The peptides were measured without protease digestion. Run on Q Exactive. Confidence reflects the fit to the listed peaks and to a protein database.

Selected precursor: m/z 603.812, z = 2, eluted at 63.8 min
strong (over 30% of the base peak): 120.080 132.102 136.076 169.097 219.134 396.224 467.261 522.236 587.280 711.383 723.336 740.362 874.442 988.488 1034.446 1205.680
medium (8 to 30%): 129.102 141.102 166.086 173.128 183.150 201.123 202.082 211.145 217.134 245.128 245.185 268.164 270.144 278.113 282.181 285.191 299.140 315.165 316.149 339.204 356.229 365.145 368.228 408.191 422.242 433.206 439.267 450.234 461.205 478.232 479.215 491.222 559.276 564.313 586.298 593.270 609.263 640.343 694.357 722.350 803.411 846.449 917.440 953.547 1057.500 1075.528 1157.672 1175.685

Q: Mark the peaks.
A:
- 120.080: immonium F
- 132.102: y(1)+
- 136.076: immonium Y
- 141.102: a(2)+
- 169.097: b(2)+
- 183.150: internal PI-CO
- 201.123: y(2)-H2O+
- 202.082: internal NS
- 211.145: internal PI
- 217.134: internal PF-CO
- 219.134: y(2)+
- 245.128: internal PF
- 268.164: internal PIG
- 278.113: internal YN
- 282.181: b(3)+
- 315.165: y(3)-H2O+
- 316.149: y(3)-NH3+
- 339.204: b(4)+
- 365.145: internal YNS
- 396.224: internal PIGQ
- 408.191: internal PFY
- 439.267: a(5)+
- 450.234: b(5)-NH3+
- 467.261: b(5)+
- 478.232: y(4)-H2O+
- 479.215: y(4)-NH3+
- 522.236: internal PFYN
- 564.313: b(6)+
- 609.263: internal PFYNS
- 640.343: internal PIGQPF
- 694.357: b(7)-NH3+
- 711.383: b(7)+
- 722.350: y(6)-H2O+
- 723.336: y(6)-NH3+
- 740.362: y(6)+
- 846.449: a(8)+
- 874.442: b(8)+
- 988.488: b(9)+
- 1057.500: b(10)-H2O+
- 1075.528: b(10)+

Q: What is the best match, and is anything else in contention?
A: APIGQPFYNSL 0.98

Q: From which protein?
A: Pumilio homolog 2 (PUM2, Q8TB72), residues 603 to 613.

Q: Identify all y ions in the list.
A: y1, y2 and y6.

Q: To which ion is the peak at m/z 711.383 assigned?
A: It is b(7)+ at m/z 711.383: the first 7 residues (APIGQPF), charge 1+.